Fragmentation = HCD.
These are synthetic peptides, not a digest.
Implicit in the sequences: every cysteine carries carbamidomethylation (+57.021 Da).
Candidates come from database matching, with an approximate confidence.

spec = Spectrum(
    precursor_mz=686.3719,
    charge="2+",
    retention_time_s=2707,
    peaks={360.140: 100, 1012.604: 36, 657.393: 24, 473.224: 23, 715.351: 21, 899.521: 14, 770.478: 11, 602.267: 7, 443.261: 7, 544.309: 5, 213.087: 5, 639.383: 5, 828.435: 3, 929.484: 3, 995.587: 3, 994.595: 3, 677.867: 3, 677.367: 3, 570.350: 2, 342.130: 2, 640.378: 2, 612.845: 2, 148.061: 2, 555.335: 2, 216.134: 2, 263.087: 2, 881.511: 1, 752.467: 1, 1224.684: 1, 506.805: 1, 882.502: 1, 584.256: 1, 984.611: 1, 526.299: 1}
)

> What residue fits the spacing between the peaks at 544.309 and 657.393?
It works out to 113.084, which fits leucine or isoleucine (L/I) (residue mass 113.084).

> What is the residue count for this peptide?
Its length is 12 residues.

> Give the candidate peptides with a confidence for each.
SKNITILELPDE
Conf.: 0.99

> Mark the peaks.
y_1: 148.061
internal PD: 213.087
b_2: 216.134
y_2: 263.087
y_3-H2O: 342.130
y_3: 360.140
b_4: 443.261
y_4: 473.224
b_9++: 506.805
b_5-H2O: 526.299
b_5: 544.309
b_10++: 555.335
y_5-H2O: 584.256
y_5: 602.267
b_11++: 612.845
b_6-H2O: 639.383
b_6: 657.393
parent-H2O++: 677.367
parent-H2O++ 13C: 677.867
y_6: 715.351
b_7-H2O: 752.467
b_7: 770.478
y_7: 828.435
b_8-H2O: 881.511
b_8: 899.521
y_8: 929.484
a_9: 984.611
b_9-H2O: 994.595
b_9: 1012.604
b_11: 1224.684